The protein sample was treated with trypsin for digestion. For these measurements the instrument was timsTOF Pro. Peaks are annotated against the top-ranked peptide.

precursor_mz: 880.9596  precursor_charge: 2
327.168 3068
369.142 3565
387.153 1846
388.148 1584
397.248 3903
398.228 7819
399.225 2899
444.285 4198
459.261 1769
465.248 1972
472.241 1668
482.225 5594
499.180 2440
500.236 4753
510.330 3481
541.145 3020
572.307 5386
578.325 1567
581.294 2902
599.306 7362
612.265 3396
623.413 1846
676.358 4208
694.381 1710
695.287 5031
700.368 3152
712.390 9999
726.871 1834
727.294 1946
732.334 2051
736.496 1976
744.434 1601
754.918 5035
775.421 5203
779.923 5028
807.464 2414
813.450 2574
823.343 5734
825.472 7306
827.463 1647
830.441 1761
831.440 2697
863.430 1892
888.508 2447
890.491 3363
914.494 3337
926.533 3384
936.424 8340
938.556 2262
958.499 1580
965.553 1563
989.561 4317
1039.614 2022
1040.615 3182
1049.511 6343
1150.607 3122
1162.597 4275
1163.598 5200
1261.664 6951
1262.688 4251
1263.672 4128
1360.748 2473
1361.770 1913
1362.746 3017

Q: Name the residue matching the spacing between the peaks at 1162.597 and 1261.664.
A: The spacing comes out at 99.067. That corresponds to valine (V), residue mass 99.068.

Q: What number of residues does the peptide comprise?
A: Its length is 15 residues.

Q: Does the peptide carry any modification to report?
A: Yes. To report: propionamide on C11.

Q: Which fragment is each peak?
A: {"695.287": "y5", "823.343": "y6", "936.424": "y7", "1049.511": "y8", "1162.597": "y9", "1261.664": "y10", "779.923": "y13++", "387.153": "b4", "500.236": "b5", "599.306": "b6", "712.390": "b7", "825.472": "b8", "938.556": "b9", "369.142": "b4-H2O", "482.225": "b5-H2O", "581.294": "b6-H2O", "694.381": "b7-H2O", "807.464": "b8-H2O", "472.241": "a5", "397.248": "internal-PSIV", "510.330": "internal-PSIVL", "623.413": "internal-PSIVLL", "1163.598": "y9 isotope"}

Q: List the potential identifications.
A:
- SDPSIVLLLQC[Propionamide]DMQK (confidence 99%)